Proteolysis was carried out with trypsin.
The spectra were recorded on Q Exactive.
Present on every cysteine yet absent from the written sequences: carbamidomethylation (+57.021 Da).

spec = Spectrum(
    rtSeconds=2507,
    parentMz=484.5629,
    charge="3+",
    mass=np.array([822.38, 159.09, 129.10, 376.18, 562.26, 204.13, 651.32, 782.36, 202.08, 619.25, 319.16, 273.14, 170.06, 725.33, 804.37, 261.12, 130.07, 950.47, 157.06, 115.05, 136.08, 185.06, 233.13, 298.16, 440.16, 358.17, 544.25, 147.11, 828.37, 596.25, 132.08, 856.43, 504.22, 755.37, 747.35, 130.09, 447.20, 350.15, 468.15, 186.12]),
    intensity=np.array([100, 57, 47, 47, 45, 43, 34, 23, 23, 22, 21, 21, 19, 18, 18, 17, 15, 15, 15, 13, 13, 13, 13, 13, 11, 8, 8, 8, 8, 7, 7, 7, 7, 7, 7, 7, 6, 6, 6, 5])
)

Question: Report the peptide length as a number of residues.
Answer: Length: 12 residues.

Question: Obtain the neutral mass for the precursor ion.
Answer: Multiplying (m/z − 1.00728) by 3 gives a neutral mass of 1450.667 Da.

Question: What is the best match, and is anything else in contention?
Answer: SNNWKPYWGN[+0.9840]GK
Confidence in the match: 99%

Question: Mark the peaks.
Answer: y7 = 822.38, imm W = 159.09, y1-18 = 129.10, y4 = 376.18, y5 = 562.26, y2 = 204.13, b2 = 202.08, int(PYWGN[+0.9840]) = 619.25, y3 = 319.16, y6 = 725.33, int(PY) = 261.12, y8 = 950.47, imm Y = 136.08, b2-17 = 185.06, int(PY-28) = 233.13, y4-18 = 358.17, y1 = 147.11, int(PYWG) = 504.22, y1-17 = 130.09, int(PYW) = 447.20, int(YW) = 350.15, y2-18 = 186.12

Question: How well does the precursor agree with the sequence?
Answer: Calculation gives m/z 484.5616, hence an error of +2.7 ppm.